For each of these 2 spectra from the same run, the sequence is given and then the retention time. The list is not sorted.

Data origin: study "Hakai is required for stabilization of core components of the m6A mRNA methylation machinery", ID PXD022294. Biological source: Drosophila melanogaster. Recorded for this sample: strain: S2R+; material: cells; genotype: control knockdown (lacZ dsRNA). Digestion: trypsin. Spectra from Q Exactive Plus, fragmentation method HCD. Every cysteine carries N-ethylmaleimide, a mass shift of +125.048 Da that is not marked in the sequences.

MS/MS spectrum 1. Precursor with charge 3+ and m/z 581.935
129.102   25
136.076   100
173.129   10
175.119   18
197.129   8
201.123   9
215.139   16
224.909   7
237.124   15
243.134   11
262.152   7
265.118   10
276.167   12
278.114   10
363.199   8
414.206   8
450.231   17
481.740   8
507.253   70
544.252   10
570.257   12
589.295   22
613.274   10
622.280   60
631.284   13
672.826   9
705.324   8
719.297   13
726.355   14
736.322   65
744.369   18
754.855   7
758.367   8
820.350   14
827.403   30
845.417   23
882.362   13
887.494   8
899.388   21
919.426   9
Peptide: FTHSASLTYNN(+0.98)GSTSR (confidence 99%)
Assigned peaks:
- imm. Y, 136.08
- int(SL-28), 173.13
- y1, 175.12
- int(LT-18), 197.13
- int(SL), 201.12
- int(LT), 215.14
- int(TY-28), 237.12
- y2, 262.15
- int(TY), 265.12
- int(YN), 278.11
- y3, 363.20
- b8-18(2+), 414.21
- y4, 450.23
- y5, 507.25
- b5, 544.25
- b6-18, 613.27
- y6, 622.28
- b6, 631.28
- y7-17, 719.30
- b7-18, 726.36
- y7, 736.32
- b7, 744.37
- b8-18, 827.40
- b8, 845.42
- y8-17, 882.36
- y8, 899.39
Retention time: 64.4 min

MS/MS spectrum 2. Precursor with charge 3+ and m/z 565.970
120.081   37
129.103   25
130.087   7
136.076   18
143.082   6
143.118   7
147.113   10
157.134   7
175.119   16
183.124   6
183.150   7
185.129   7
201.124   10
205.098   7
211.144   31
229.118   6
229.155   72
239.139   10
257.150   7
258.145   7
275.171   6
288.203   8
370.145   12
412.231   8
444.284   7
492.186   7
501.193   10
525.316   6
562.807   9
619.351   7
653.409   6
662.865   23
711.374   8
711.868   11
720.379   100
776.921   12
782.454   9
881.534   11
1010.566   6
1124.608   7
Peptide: (+42.01)-TIDSLNEVEKLHQK (confidence 85%); else none of these (confidence 15%)
Assigned peaks:
- y1-18, 129.10
- y1-17, 130.09
- y1, 147.11
- int(SL), 201.12
- int(ID), 229.12
- a2, 229.16
- b2-18, 239.14
- b2, 257.15
- y2-17, 258.15
- y2, 275.17
- y3, 412.23
- y4, 525.32
- y9(2+), 562.81
- y10(2+), 619.35
- y5, 653.41
- y11(2+), 662.87
- b12(2+), 711.37
- y12-17(2+), 711.87
- y12(2+), 720.38
- y13(2+), 776.92
- y6, 782.45
- y8, 1010.57
- y9, 1124.61
Retention time: 110.6 min